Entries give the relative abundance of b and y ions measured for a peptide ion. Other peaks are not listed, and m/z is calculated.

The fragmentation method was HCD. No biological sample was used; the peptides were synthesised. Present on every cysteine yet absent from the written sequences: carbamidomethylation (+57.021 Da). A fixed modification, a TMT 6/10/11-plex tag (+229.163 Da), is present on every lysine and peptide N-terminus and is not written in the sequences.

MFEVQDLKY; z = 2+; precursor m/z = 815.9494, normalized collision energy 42
637.322 [1.000] (b3),
979.476 [0.680] (b6),
361.211 [0.600] (b1),
508.279 [0.380] (b2),
652.423 [0.360] (y3),
736.390 [0.300] (b4),
539.339 [0.240] (y2),
864.449 [0.150] (b5),
767.450 [0.130] (y4),
1092.560 [0.130] (b7),
895.509 [0.120] (y5),
994.577 [0.090] (y6),
1270.688 [0.050] (y8)

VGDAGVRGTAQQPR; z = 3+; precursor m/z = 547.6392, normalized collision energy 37
570.815 [1.000] (y11^2),
501.287 [0.523] (b3),
629.346 [0.092] (b5),
685.373 [0.092] (b12^2),
621.344 [0.077] (b11^2),
757.395 [0.077] (y7),
557.314 [0.062] (b10^2),
272.172 [0.046] (y2),
442.761 [0.046] (b7^2),
572.324 [0.046] (b4),
656.839 [0.046] (y13^2),
175.119 [0.031] (y1),
329.239 [0.031] (b1),
528.289 [0.031] (y4),
599.326 [0.031] (y5),
728.414 [0.031] (b6),
733.899 [0.031] (b13^2),
400.230 [0.015] (y3)

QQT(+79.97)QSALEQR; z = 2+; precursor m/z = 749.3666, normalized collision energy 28
303.178 [1.000] (y2),
831.432 [0.670] (y7),
358.229 [0.320] (b1),
703.373 [0.270] (y6),
486.287 [0.220] (b2),
1195.556 [0.200] (b8),
545.304 [0.180] (y4),
432.220 [0.130] (y3),
616.341 [0.130] (y5),
1066.513 [0.120] (b7)

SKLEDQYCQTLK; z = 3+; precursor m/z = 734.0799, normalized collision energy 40
516.310 [1.000] (b5^2),
376.276 [0.410] (y1),
580.340 [0.300] (b6^2),
590.407 [0.290] (y3),
489.360 [0.230] (y2),
1031.614 [0.200] (b5),
878.497 [0.160] (y5),
718.466 [0.120] (y4),
458.797 [0.110] (b4^2),
661.871 [0.090] (b7^2),
1159.672 [0.080] (b6),
337.734 [0.070] (b2^2),
741.887 [0.060] (b8^2),
1041.560 [0.060] (y6),
1169.619 [0.060] (y7),
317.202 [0.050] (b1),
674.460 [0.050] (b2),
805.916 [0.050] (b9^2),
394.276 [0.040] (b3^2),
916.587 [0.040] (b4),
787.544 [0.030] (b3),
1322.736 [0.030] (b7),
1284.646 [0.020] (y8),
1413.688 [0.020] (y9),
1526.772 [0.020] (y10)

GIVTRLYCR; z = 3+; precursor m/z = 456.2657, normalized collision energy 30
400.276 [1.000] (b2),
499.344 [0.830] (b3),
611.297 [0.820] (y4),
498.213 [0.730] (y3),
516.824 [0.690] (b7^2),
378.750 [0.650] (b5^2),
175.119 [0.560] (y1),
596.839 [0.540] (b8^2),
335.150 [0.250] (y2),
435.292 [0.230] (b6^2),
600.392 [0.170] (b4),
287.192 [0.100] (b1),
484.261 [0.100] (y7^2),
540.803 [0.090] (y8^2),
306.152 [0.080] (y4^2),
384.203 [0.070] (y5^2),
249.610 [0.060] (y3^2),
434.727 [0.050] (y6^2)

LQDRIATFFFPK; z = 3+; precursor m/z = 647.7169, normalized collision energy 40
473.328 [1.000] (y2),
376.276 [0.270] (y1),
586.340 [0.190] (b3),
620.397 [0.180] (y3),
661.377 [0.180] (b9^2),
371.724 [0.150] (b4^2),
587.843 [0.150] (b8^2),
237.168 [0.120] (y2^2),
343.254 [0.100] (b1),
678.406 [0.100] (y9^2),
471.313 [0.090] (b2),
767.465 [0.090] (y4),
514.309 [0.080] (b7^2),
734.911 [0.060] (b10^2),
1321.747 [0.060] (b9),
1174.678 [0.050] (b8),
914.534 [0.040] (y5),
1199.703 [0.040] (y8),
1468.815 [0.040] (b10),
463.785 [0.030] (b6^2),
799.948 [0.030] (y11^2),
1015.581 [0.030] (y6),
1027.610 [0.030] (b7),
1086.619 [0.030] (y7),
735.919 [0.020] (y10^2),
742.441 [0.020] (b4),
310.702 [0.010] (y3^2),
428.266 [0.010] (b5^2),
783.438 [0.010] (b11^2),
926.562 [0.010] (b6),
1470.831 [0.010] (y10)

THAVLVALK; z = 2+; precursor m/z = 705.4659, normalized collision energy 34
638.382 [1.000] (b4),
560.397 [0.990] (y3),
539.314 [0.930] (b3),
376.276 [0.920] (y1),
772.549 [0.900] (y5),
659.465 [0.790] (y4),
751.466 [0.790] (b5),
331.218 [0.750] (b1),
871.618 [0.650] (y6),
468.277 [0.610] (b2),
850.535 [0.580] (b6),
489.360 [0.530] (y2),
942.655 [0.500] (y7),
921.572 [0.360] (b7),
1079.714 [0.320] (y8),
1034.656 [0.220] (b8)

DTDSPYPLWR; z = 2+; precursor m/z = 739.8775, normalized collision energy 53
561.272 [1.000] (b3),
175.119 [0.570] (y1),
648.304 [0.460] (b4),
345.197 [0.330] (b1),
446.245 [0.160] (b2),
361.198 [0.110] (y2),
571.335 [0.100] (y4),
908.420 [0.060] (b6),
745.357 [0.050] (b5),
918.483 [0.050] (y7),
831.451 [0.040] (y6)

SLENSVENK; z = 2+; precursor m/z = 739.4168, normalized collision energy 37
317.202 [1.000] (b1),
559.329 [0.960] (b3),
490.319 [0.940] (y2),
760.404 [0.830] (b5),
619.361 [0.820] (y3),
376.276 [0.630] (y1),
673.372 [0.630] (b4),
988.515 [0.590] (b7),
430.286 [0.570] (b2),
919.505 [0.540] (y6),
859.472 [0.510] (b6),
805.462 [0.480] (y5),
1048.547 [0.380] (y7),
718.430 [0.360] (y4),
1102.558 [0.300] (b8),
1161.631 [0.280] (y8)

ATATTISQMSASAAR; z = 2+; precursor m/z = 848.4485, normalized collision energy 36
301.207 [1.000] (b1),
175.119 [0.820] (y1),
675.387 [0.740] (b5),
402.255 [0.730] (b2),
473.292 [0.540] (b3),
574.340 [0.520] (b4),
788.472 [0.510] (b6),
908.425 [0.480] (y9),
1122.557 [0.300] (y11),
875.504 [0.240] (b7),
1021.510 [0.240] (y10),
1223.605 [0.230] (y12),
1395.690 [0.230] (y14),
1003.562 [0.200] (b8),
562.294 [0.190] (y6),
1294.642 [0.180] (y13),
693.335 [0.170] (y7),
821.393 [0.160] (y8),
404.225 [0.140] (y4),
475.262 [0.140] (y5),
317.193 [0.110] (y3),
1134.603 [0.090] (b9),
246.156 [0.080] (y2),
1221.635 [0.040] (b10)